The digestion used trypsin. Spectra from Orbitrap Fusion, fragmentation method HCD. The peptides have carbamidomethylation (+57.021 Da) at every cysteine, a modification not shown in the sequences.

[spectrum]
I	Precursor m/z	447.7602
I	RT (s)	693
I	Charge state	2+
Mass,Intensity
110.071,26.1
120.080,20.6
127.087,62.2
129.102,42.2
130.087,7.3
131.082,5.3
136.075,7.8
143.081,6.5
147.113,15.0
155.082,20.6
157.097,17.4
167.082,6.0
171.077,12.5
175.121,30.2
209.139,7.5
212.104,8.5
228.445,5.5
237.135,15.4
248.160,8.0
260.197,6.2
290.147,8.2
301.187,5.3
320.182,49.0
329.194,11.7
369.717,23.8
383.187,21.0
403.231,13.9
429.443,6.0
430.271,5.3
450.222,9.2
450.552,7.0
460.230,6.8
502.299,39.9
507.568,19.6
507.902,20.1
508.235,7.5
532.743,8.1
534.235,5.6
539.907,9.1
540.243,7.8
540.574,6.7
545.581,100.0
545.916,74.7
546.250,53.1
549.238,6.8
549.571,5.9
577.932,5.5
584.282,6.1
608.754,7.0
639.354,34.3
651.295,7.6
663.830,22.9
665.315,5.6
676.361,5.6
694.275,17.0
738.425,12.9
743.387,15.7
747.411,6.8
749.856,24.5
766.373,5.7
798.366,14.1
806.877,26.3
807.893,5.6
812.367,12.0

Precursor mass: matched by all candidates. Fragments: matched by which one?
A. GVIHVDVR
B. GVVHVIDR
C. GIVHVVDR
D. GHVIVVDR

The answer is GVVHVIDR, option B. Per candidate, the matched b and y ions number 4 for A, 9 for B, 2 for C and 3 for D.

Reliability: confident
Peak annotations: 175.121 is y1, 290.147 is y2, 403.231 is y3, 502.299 is y4, 639.354 is y5, 320.182 is y5 2+, 738.425 is y6, 369.717 is y6 2+, 157.097 is b2, 129.102 is a2, 110.071 is H immonium